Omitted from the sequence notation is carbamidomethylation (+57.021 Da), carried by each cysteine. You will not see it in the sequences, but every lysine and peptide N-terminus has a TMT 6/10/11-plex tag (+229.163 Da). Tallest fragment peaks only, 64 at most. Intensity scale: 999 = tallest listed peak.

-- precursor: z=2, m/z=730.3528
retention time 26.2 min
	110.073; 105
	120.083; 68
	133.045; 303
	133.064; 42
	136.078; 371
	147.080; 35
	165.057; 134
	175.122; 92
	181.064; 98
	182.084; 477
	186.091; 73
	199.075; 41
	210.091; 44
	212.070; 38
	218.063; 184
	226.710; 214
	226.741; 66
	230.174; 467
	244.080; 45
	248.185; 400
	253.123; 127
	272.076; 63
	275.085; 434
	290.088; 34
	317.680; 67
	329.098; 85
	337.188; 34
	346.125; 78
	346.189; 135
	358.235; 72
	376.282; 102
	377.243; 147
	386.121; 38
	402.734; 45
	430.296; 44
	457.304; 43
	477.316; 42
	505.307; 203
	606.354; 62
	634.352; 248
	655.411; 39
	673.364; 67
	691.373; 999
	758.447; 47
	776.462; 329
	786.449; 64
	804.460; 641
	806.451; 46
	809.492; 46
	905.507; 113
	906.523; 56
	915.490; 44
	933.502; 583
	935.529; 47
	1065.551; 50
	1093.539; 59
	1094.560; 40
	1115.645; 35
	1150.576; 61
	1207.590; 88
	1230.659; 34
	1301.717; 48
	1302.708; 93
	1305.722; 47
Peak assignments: 691.373 (b4), 804.460 (b5), 933.502 (b6), 182.084 (y1), 230.174 (whole tag), 275.085 (internal CGG), 136.078 (imm(Y)), 776.462 (a5), 133.045 (imm(C(cam))), 634.352 (b3), 505.307 (b2), 218.063 (internal CG), 377.243 (b1), 253.123 (y2), 905.507 (a6), 1207.590 (b9), 346.125 (internal CGGA), 186.091 (internal GGA), 120.083 (imm(F)), 673.364 (b4-H2O), 786.449 (b5-H2O), 272.076 (internal EC-H2O), 606.354 (a3), 1093.539 (b7), 906.523 (a6 iso1), 1065.551 (a7), 915.490 (b6-H2O), 477.316 (a2), 1094.560 (b7 iso1), 290.088 (internal EC)
Proposed peptide: FQEGLECGGAY, confident, 99%
PTMs: only the fixed ones | Chemical formula: C61[13C]4H95N14[15N]O21S | Calculated mass: 1458.6652 Da | Matched intensity: 72% | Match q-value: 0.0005 | Precursor neutral mass: 1458.691 Da | Order not fixed by the main ion series: none

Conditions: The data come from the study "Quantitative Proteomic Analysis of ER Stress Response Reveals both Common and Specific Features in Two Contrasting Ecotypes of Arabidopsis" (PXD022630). Organism(s): Arabidopsis thaliana. The sample: material: whole seedlings. The enzyme used for digestion was trypsin. Acquisition: HCD on Q Exactive.